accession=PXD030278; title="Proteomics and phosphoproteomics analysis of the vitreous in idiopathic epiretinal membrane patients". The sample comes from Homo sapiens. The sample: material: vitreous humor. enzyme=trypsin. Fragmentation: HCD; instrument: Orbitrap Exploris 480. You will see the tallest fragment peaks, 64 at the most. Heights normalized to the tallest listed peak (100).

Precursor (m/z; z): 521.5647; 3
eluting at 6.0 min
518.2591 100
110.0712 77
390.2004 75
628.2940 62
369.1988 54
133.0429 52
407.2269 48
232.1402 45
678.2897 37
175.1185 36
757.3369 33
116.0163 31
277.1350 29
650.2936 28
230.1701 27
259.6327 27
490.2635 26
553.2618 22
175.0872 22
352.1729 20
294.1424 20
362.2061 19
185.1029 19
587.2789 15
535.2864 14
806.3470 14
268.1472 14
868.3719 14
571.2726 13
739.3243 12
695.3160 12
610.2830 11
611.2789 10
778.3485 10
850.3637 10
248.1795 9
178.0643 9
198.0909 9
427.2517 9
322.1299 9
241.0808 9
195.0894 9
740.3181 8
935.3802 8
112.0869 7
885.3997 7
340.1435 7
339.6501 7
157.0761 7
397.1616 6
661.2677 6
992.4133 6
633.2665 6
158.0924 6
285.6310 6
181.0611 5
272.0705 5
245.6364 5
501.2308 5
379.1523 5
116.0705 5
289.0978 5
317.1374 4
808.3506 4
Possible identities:
#1 [+229.1629]-C[+57.0215]QC[+57.0215]QEGW[+15.9949]HGR [probable]
Modified residues: a TMT 6/10/11-plex tag on the N-terminus, carbamidomethylation on C1, carbamidomethylation on C3 and oxidation on W7
Theoretical neutral mass: 1561.6717 Da
Explained intensity: 68%
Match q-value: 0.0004
From protein: Wnt inhibitory factor 1 (WIF1, Q9Y5W5)
Protein positions: 326-335
Neutral mass: 1561.672 Da
Order not fixed by the main ion series: none
Annotation:
518.26 b2
110.07 imm H
390.20 b1
628.29 y5
369.20 y3
133.04 imm C(cam)
232.14 y2
678.29 b3
175.12 y1
757.34 y6
650.29 a3
230.17 whole tag
490.26 a2
553.26 y4-H2O
352.17 y3-NH3
362.21 a1
185.10 y3++
806.35 b4
868.37 y7-NH3
571.27 y4
739.32 y6-H2O
778.35 a4
195.09 int. HG
112.09 imm R-NH3
885.40 y7
397.16 int. GW[+15.9949]H
661.27 b3-NH3
992.41 b6
158.09 y1-NH3
501.23 b2-NH3
289.10 int. QC[+57.0215]